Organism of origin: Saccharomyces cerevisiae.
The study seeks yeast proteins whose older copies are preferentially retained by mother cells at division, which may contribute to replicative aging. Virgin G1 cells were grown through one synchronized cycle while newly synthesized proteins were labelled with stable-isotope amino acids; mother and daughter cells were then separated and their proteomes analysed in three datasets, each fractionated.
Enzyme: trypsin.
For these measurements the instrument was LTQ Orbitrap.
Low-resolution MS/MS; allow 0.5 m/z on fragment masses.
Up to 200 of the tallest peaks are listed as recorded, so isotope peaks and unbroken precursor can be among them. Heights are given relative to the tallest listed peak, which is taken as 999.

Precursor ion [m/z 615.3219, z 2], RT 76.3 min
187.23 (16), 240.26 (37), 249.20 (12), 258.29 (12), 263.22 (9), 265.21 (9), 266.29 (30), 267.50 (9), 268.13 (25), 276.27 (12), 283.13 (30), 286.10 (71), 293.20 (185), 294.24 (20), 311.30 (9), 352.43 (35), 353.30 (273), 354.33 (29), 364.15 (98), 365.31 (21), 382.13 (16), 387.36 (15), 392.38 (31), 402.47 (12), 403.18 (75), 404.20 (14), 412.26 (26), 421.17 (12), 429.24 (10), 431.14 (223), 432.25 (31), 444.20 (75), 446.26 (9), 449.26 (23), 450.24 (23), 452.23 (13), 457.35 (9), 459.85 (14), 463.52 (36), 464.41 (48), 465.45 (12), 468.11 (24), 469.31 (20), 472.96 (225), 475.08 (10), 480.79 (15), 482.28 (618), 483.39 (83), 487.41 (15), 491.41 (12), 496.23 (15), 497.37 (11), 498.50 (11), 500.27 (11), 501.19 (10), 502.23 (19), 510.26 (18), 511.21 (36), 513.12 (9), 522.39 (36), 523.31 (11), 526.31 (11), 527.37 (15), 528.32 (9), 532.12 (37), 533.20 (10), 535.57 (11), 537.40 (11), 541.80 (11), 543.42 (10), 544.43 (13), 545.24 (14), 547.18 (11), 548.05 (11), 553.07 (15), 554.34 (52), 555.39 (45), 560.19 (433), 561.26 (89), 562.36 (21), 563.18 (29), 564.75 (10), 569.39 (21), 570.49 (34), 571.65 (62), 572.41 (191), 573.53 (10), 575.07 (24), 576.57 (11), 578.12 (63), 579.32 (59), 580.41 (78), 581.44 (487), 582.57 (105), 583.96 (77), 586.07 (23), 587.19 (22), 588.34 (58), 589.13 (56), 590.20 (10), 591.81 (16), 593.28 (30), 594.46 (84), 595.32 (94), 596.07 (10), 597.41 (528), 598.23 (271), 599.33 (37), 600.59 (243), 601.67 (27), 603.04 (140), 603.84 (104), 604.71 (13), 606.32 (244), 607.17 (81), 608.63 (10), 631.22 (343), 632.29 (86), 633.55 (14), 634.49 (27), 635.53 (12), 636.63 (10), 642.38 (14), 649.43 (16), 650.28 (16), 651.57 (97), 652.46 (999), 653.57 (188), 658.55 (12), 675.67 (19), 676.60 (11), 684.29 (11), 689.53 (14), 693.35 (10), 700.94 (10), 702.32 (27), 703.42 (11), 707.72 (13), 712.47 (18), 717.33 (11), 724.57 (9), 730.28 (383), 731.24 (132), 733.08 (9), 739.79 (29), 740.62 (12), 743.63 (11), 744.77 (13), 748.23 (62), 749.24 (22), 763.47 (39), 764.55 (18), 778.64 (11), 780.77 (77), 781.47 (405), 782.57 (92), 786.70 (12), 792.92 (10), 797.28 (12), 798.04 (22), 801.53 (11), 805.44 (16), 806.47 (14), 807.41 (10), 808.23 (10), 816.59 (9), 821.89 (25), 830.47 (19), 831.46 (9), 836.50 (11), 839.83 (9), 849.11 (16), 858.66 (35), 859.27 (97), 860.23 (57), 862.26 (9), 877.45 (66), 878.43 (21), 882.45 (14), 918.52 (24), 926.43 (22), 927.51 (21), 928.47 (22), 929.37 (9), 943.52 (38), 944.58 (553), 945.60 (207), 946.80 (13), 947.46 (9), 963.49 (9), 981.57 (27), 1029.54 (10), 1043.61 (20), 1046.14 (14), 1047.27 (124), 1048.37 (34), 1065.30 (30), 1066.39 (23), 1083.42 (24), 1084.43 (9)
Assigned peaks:
y2 +LK[+6.0201]	266.29
y3 +S	353.30
y4 +E	482.28
y5 +V	581.44
y6 +A	652.46
y7 +E	781.47
y8 +Y	944.58
y8²⁺	472.96
b3 +EGV	286.10
b4 +Y	449.26
b8	877.45
y6-H2O	634.49
y7-H2O	763.47
b3-H2O	268.13
b4-H2O	431.14
b5-H2O	560.19
b6-H2O	631.22
precursor-H2O²⁺	606.32
y3 13C	354.33
y4 13C	483.39
b5-H2O 13C	561.26
y5 13C	582.57
b6-H2O 13C	632.29
y6-H2O 13C	635.53
y6 13C	653.57
y7-H2O 13C	764.55
y7 13C	782.57
b8 13C	878.43
y8 13C	945.60
Suggested sequence: EGVYEAVESLK[+6.0201]
P(correct): 0.99
Calculated monoisotopic mass: 1228.6283 Da; Precursor error: +0.8 ppm; Explained intensity: 50%; Backbone bonds with an ion: 7 of 10; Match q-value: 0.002; Protein: Isocitrate dehydrogenase [NAD] subunit 1, mitochondrial (IDH1, P28834); Order not fixed by the main ion series: E1-V3, L10-K11